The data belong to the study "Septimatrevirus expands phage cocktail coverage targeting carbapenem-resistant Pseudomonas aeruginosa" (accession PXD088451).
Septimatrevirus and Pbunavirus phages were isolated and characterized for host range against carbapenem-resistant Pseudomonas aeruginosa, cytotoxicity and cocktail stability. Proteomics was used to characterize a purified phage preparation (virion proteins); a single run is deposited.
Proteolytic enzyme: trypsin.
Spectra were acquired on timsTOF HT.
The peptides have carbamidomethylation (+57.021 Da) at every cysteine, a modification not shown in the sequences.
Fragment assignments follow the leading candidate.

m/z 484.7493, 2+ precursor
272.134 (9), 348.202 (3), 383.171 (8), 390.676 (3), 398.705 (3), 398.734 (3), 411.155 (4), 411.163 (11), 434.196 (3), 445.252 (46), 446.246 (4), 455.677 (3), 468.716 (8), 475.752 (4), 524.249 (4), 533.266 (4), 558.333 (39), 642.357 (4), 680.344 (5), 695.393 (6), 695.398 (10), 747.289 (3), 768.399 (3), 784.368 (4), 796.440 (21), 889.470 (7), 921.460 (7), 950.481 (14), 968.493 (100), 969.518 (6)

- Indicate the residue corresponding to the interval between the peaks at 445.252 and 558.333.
  The gap amounts to 113.081; the matching residue is leucine or isoleucine (L/I) at residue mass 113.084.

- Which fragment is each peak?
  272.134 [y2-NH3]; 348.202 [y6++]; 411.163 [b4]; 445.252 [y4]; 475.752 [precursor-H2O++]; 524.249 [b5]; 558.333 [y5]; 680.344 [b7]; 695.393 [y6]; 796.440 [y7]; 968.493 [precursor]

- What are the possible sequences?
  GDTHIGVNR, high